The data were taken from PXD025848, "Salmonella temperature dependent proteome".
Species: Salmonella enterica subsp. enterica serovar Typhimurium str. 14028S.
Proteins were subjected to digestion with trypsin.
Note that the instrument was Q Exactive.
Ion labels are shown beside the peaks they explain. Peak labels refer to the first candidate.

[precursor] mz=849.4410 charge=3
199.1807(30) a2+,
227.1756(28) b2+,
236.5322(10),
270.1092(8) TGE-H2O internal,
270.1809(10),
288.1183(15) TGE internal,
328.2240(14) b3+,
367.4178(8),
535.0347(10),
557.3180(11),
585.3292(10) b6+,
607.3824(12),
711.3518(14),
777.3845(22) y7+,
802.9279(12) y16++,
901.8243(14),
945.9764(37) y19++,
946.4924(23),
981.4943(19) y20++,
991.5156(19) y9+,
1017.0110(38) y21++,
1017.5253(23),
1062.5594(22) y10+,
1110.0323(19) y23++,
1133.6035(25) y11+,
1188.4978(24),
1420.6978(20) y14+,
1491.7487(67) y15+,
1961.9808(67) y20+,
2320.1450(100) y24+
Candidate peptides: {"LLTGEAATNAIATADAATLSSNEGRK": "90%"}
Mods: none; Formula: C105H180N32O41; Precursor mass error: +1.1 ppm; Matched intensity: 78%; Bond coverage: 12 of 25; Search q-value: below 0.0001; Order not shown by the fragments: G4-E5, T8-A10, T13-D15, T18-L19, S20-K26